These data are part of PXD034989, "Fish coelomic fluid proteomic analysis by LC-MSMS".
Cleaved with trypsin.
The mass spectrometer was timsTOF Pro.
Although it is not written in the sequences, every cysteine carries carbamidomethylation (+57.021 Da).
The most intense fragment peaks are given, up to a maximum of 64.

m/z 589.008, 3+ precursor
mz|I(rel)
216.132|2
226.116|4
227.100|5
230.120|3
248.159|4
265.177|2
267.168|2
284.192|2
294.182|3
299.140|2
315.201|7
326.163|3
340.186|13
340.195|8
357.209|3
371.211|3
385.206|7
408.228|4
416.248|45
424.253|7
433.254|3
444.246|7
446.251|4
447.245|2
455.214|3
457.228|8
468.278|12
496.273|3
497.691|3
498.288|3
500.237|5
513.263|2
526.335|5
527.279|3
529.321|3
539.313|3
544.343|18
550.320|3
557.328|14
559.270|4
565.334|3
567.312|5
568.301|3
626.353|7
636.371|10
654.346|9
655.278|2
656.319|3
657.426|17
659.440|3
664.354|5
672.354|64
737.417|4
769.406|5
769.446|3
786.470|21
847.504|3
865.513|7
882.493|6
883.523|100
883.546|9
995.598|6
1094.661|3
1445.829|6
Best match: SKVEIDPLPEIKPATK
Match probability: 99%
Alternatives: -
Molecular formula: C80H137N19O25; Monoisotopic mass: 1764.0033 Da; Share of listed intensity explained: 75%; Bond coverage: 12 of 15; Protein: Complement component 4 (c4, A0A8C1M4J6); Protein positions: 559-574
Explained peaks:
ion	m/z
y8	883.523
b6	672.354
y4	416.248
y7	786.470
y5	544.343
y6	657.426
b5	557.328
int(LPE)	340.186
int(PEIK)	468.278
int(PEIKPA)	636.371
b6-H2O	654.346
int(VEID)	457.228
b4	444.246
b7^2	385.206
y8-H2O	865.513
b3	315.201
b8	882.493
b7	769.406
y5-H2O	526.335
int(PE)	227.100
y2	248.159
int(EIDP)	455.214
int(PLPEI)	550.320
y7-NH3	769.446
int(PEIKP)	565.334
int(KVE)	357.209
b5-H2O	539.313
y8-H2O^2	433.254
b2	216.132